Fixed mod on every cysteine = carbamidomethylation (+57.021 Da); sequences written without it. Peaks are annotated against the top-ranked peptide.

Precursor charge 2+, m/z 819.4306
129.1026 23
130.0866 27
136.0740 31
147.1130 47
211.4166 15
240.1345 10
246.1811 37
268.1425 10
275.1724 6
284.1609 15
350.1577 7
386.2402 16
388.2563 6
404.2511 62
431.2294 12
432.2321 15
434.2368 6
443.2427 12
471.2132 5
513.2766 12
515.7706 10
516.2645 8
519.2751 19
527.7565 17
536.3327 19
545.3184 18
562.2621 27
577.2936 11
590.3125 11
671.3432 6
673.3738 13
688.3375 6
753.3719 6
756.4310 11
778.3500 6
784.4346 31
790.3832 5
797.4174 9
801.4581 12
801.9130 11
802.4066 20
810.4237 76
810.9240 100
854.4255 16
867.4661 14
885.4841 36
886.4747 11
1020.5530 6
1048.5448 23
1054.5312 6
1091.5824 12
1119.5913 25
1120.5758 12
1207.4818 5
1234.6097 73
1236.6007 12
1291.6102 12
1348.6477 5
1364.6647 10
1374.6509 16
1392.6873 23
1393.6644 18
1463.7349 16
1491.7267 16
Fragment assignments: y1-H2O at 129.1026, y1-NH3 at 130.0866, imm Y at 136.0740, y1 at 147.1130, y2 at 246.1811, b2-NH3 at 268.1425, y4-H2O at 386.2402, y4 at 404.2511, b8-H2O^2 at 434.2368, b8^2 at 443.2427, b4 at 513.2766, b9-H2O^2 at 515.7706, b9-NH3^2 at 516.2645, y5 at 519.2751, y6 at 590.3125, b6 at 671.3432, b13-NH3^2 at 688.3375, y7 at 753.3719, a7 at 756.4310, b7 at 784.4346, prec-H2O^2 at 810.4237, prec-NH3^2 at 810.9240, y8 at 854.4255, b8-H2O at 867.4661, b8 at 885.4841, a9 at 1020.5530, b9 at 1048.5448, y10 at 1054.5312, a10 at 1091.5824, b10 at 1119.5913, b11 at 1234.6097, y12-H2O at 1236.6007, b12 at 1291.6102, b13-H2O at 1374.6509, b13 at 1392.6873, b14 at 1491.7267
Proposed peptide: QRVEASITYADGTVK (confidence 98%)
Modifications: none; Chemical formula: C70H116N20O25; Calculated monoisotopic mass: 1636.8420 Da; Explained intensity: 72%; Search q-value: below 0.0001; Organism: Brucella abortus; Order not shown by the fragments: Q1-E4

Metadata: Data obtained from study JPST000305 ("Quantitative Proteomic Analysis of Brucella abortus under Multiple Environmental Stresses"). Organism: Brucella abortus. Experimental condition: strain: 104-M; material: cells. Protease for the digest: trypsin. Which instrument? Q Exactive.